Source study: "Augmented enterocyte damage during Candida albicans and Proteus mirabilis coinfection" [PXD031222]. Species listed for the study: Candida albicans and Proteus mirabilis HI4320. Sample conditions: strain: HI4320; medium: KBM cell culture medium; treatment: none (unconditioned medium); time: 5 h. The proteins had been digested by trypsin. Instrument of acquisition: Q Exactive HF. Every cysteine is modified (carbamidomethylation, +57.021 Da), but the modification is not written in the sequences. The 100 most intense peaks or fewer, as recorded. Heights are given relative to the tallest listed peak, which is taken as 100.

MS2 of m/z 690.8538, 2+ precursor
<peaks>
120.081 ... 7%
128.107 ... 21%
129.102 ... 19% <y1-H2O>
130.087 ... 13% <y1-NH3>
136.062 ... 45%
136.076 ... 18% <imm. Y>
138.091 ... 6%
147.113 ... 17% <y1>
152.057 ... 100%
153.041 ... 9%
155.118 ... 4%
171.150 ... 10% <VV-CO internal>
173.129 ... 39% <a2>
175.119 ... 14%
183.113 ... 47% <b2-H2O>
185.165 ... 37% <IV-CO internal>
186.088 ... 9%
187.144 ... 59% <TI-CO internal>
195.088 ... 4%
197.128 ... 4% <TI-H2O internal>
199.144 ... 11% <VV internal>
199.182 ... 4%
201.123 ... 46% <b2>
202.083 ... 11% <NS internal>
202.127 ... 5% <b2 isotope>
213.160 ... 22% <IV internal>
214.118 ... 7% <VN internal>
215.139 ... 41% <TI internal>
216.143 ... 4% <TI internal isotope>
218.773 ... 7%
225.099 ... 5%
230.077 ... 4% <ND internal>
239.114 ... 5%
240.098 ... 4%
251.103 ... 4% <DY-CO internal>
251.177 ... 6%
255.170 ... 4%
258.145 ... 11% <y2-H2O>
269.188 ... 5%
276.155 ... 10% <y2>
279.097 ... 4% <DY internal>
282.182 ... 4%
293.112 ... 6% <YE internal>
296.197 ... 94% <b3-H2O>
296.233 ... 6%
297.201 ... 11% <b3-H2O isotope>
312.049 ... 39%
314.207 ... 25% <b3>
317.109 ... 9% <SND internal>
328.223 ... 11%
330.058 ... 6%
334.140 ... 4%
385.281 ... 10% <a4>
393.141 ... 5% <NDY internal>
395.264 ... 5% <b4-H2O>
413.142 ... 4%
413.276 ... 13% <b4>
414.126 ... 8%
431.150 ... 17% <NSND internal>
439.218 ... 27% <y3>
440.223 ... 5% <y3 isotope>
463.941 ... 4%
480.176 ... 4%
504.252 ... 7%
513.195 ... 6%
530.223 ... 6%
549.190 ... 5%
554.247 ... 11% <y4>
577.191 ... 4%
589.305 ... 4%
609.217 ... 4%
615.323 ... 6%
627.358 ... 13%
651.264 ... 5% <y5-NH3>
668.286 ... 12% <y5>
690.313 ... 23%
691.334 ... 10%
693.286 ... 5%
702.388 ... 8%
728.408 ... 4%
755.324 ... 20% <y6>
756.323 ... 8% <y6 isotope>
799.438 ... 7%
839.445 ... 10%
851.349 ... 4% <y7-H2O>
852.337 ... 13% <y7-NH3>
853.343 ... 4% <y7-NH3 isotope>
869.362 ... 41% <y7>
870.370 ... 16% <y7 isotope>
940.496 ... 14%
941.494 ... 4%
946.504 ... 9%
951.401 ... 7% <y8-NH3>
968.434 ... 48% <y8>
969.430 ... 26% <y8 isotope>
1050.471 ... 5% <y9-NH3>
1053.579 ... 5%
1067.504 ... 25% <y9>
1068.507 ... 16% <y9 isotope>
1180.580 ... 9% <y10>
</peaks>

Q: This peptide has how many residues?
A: Its length is 12 residues.

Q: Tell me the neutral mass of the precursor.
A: Result 1379.693 Da; calc: (m/z − 1.00728) × 2.

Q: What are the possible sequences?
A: VTIVVNSNDYEK
Confidence: 0.99

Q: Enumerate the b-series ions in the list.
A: b2, b3 and b4.